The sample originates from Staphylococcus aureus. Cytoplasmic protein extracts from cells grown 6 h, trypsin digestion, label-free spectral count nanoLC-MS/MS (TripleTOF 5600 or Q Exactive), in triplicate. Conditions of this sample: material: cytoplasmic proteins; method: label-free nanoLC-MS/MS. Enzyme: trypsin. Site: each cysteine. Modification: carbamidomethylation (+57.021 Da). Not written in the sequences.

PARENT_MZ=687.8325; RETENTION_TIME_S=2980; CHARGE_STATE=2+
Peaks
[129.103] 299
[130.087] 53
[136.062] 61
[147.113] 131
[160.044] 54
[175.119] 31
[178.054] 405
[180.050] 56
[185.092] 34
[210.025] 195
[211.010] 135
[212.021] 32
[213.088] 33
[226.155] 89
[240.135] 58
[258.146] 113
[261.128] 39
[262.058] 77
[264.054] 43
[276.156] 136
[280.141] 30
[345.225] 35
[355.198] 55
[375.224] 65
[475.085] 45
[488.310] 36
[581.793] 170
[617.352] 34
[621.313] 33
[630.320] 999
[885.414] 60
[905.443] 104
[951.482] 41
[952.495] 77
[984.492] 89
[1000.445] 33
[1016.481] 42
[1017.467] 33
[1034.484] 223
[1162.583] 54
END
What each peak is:
m/z 147.113: y1 +K
m/z 276.156: y2 +E
m/z 375.224: y3 +V
m/z 488.310: y4 +L
m/z 617.352: y5 +E
m/z 905.443: y7 +CQ
m/z 1034.484: y8 +E
m/z 1162.583: y9 +K
m/z 581.793: y9^2
m/z 630.320: y10^2 +P
m/z 213.088: b2 +DP
m/z 1000.445: b8
m/z 129.103: y1-H2O
m/z 130.087: y1-NH3
m/z 258.146: y2-H2O
m/z 1016.481: y8-H2O
m/z 1017.467: y8-NH3
m/z 621.313: y10-H2O^2
m/z 185.092: a2
m/z 226.155: int(PK)
m/z 355.198: int(PKE)
Peptide matches:
* DPKECQELVEK (high, 99%)
PTMs: only the fixed ones; Calculated mass: 1373.6497 Da; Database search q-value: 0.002; Protein match: Fructose-bisphosphate aldolase (fba, P67477); Observed mass: 1373.650 Da; Stretches of unproven order: C5-Q6